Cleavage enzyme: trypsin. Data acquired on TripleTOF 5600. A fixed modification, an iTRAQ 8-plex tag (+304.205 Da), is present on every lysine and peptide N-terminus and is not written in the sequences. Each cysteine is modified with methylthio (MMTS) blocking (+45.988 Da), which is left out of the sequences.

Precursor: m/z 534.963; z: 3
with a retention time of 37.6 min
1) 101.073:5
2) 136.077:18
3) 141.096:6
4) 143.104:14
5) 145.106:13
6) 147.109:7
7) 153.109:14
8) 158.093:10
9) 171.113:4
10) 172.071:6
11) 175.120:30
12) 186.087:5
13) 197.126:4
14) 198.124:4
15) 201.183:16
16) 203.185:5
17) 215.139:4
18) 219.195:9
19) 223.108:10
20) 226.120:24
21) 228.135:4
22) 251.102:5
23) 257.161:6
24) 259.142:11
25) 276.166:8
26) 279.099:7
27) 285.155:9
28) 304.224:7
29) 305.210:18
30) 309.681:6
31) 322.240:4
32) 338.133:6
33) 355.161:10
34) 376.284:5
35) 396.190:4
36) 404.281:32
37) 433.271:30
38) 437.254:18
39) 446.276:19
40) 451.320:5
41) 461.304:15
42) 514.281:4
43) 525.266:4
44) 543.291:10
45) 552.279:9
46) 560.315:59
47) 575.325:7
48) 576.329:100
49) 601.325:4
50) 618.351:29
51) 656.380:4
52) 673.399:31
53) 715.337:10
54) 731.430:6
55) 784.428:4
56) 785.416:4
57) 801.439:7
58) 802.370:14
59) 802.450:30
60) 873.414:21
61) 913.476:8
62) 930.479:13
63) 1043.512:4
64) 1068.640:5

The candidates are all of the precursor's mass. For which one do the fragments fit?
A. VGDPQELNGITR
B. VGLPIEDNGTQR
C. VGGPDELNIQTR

Selected: A, VGDPQELNGITR. The b and y ion matches total 12 for A, 3 for B and 5 for C.

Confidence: secure
Assignments:
| m/z | ion |
|---|---|
| 576.329 | b3 |
| 560.315 | y5 |
| 404.281 | b1 |
| 673.399 | y6 |
| 175.120 | y1 |
| 802.450 | y7 |
| 226.120 | internal PQ |
| 446.276 | y4 |
| 305.210 | intact tag |
| 461.304 | b2 |
| 930.479 | b6 |
| 259.142 | y2-17 |
| 543.291 | y5-17 |
| 158.093 | y1-17 |
| 355.161 | internal PQE |
| 285.155 | internal LNG |
| 913.476 | y8-17 |
| 276.166 | y2 |
| 801.439 | b5 |
| 172.071 | internal NG |
| 376.284 | a1 |
| 656.380 | y6-17 |
| 785.416 | y7-17 |
| 215.139 | internal IT |
| 171.113 | internal GI |
| 198.124 | internal PQ-28 |
| 514.281 | y9^2 |
| 228.135 | internal LN |